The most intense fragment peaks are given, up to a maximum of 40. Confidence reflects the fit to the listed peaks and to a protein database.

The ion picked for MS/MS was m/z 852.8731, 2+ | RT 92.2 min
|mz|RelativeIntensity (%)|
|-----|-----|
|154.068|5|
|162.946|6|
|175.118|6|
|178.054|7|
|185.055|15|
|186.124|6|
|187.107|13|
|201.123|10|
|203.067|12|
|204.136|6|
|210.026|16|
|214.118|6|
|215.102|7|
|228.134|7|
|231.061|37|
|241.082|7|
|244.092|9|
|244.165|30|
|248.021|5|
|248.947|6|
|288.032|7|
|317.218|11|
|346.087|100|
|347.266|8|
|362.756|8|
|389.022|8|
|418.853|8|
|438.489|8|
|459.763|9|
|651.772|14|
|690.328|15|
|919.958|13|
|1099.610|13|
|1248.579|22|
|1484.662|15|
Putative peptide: DDDVDIDGAVEEDLGK, more likely than not
Peaks accounted for:
186.124,y2-H2O
187.107,y2-NH3
203.067,a2
204.136,y2
215.102,DV internal
228.134,GAV internal
231.061,b2
244.092,DGA internal
317.218,y3
346.087,b3
690.328,y6

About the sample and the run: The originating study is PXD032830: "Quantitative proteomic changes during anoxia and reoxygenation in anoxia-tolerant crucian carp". Conditions of this sample: organism: Carassius carassius. The proteins were cleaved with trypsin. Analysis was carried out on Q Exactive.